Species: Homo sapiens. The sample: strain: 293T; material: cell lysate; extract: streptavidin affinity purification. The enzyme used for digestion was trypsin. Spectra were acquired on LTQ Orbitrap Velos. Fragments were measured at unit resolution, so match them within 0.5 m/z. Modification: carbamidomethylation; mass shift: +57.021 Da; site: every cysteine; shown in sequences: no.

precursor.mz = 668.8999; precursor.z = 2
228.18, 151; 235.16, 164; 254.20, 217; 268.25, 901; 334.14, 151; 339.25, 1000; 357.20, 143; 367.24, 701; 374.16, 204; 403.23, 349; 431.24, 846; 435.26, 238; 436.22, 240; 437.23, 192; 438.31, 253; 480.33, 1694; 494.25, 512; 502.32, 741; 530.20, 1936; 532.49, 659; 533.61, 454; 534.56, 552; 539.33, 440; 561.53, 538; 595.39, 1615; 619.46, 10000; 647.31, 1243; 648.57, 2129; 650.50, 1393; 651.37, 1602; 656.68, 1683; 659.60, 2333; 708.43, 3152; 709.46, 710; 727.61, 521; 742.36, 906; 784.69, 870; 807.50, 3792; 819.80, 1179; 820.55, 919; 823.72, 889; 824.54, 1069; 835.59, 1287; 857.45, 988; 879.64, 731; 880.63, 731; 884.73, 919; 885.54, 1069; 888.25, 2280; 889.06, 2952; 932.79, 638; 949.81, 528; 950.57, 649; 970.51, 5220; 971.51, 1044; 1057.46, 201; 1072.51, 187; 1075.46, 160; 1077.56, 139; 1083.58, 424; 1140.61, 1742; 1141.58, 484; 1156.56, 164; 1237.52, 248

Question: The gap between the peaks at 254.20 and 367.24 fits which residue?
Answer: The gap equals 113.04 and corresponds to leucine or isoleucine (L/I), which has a residue mass of 113.08.

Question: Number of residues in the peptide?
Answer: 12 residues long.

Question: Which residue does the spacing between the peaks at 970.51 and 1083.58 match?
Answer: Gap: 113.07 | Match: leucine or isoleucine (L/I) | Residue mass: 113.08

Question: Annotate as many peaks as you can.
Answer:
b3: 254.20
a4: 339.25
b4: 367.24
y4: 480.33
a5: 502.32
b5: 530.20
y5: 595.39
y11^2: 619.46
y6: 708.43
y6 isotope: 709.46
b7: 742.36
y7: 807.50
b8: 857.45
y8: 970.51
y8 isotope: 971.51
b10: 1057.46
y9: 1083.58
y10: 1140.61
y10 isotope: 1141.58
b11: 1156.56

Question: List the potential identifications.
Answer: VPGLYVIDSIVR[Label:13C(6)]
Match probability: 0.99

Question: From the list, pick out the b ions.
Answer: b3, b4, b5, b7, b8, b10 and b11.